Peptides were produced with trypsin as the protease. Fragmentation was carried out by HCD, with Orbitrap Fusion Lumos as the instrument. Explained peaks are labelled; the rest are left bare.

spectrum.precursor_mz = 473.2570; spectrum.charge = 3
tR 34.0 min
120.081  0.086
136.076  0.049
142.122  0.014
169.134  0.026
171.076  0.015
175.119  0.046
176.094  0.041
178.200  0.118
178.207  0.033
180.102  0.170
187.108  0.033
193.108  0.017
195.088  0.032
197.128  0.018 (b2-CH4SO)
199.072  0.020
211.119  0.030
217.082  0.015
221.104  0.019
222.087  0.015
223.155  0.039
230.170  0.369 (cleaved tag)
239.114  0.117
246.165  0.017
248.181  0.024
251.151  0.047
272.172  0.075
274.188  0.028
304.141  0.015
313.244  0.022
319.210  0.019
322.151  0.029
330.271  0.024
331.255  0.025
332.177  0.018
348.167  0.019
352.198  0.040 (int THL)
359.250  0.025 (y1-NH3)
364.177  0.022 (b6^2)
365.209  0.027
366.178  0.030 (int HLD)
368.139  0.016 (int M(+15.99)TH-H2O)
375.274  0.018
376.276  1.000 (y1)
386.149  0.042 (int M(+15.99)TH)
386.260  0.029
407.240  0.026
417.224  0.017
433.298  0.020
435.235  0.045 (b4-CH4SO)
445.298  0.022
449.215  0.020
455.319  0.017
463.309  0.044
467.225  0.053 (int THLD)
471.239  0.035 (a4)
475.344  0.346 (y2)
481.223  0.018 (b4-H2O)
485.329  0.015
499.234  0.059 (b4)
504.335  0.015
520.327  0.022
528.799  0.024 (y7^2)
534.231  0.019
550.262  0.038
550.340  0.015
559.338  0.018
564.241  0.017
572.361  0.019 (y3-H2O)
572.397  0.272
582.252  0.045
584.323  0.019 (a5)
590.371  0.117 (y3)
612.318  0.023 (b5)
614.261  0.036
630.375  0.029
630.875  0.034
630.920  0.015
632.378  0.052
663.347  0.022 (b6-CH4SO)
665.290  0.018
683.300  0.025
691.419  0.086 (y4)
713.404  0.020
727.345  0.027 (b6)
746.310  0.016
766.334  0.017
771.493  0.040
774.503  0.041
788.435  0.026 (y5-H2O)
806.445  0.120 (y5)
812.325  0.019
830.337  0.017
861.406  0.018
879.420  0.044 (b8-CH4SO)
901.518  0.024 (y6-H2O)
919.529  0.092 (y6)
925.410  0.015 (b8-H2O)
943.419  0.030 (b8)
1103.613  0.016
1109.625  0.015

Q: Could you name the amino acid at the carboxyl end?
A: That is lysine (K).

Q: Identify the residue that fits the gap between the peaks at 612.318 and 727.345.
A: Here the gap is 115.027, a match for aspartate (D) with its residue mass of 115.027.

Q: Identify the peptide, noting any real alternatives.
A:
1. LM(+15.99)THLDTDVK(+229.16) (98%)

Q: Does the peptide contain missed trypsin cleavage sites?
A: None present.

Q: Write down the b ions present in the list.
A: b4, b5, b6 and b8.

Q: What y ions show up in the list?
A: y1, y2, y3, y4, y5, y6 and y7.